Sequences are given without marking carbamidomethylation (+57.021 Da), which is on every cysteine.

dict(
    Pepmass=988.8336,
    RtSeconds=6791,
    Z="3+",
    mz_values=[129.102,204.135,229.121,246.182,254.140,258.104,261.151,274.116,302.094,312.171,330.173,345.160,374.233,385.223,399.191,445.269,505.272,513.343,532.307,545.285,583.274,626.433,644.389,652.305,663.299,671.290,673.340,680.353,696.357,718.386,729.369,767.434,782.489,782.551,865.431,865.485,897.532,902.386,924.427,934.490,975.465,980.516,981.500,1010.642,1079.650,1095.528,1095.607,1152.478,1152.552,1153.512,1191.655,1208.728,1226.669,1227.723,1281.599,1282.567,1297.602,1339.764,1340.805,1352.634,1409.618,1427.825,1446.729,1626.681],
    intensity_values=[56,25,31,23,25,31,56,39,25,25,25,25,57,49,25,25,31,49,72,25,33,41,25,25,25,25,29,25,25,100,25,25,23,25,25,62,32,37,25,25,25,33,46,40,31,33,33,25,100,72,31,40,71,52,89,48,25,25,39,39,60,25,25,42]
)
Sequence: KLASILGVDLSEISEGAEGDDFWSALGGK (0.99)
Modified residues: none | Chemical formula: C131H206N32O46 | Mass error: +0.9 ppm | Matched intensity: 38% | Bonds covered: 16 of 28 | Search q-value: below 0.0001 | Source protein: Gelsolin (LOC109063265, A0A8C1YJ05) | Organism: Cyprinus carpio | Measured neutral mass: 2963.479 Da | Order not shown by the fragments: K1-I5, G7-D9, S11-I13, S14-E15, D20-F22, G28-K29
Peak labels: 204.135 [y2]; 261.151 [y3]; 374.233 [y4]; 445.269 [y5]; 532.307 [y6]; 718.386 [y7]; 1095.528 [y10]; 1152.552 [y11]; 1281.599 [y12]; 1352.634 [y13]; 1409.618 [y14]; 513.343 [b5]; 626.433 [b6]; 897.532 [b9]; 1010.642 [b10]; 1339.764 [b13]; 129.102 [y1-H2O]; 1079.650 [b11-H2O]

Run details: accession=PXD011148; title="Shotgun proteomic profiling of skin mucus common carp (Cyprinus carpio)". This one is from Cyprinus carpio. Experimental condition: material: skin mucus; treatment: Ichthyophthirius multifiliis exposure by cohabitation; time: 1 day post-exposure; group: exposed 1 day. Proteolysis: trypsin. The mass spectrometer used for acquisition was TripleTOF 5600.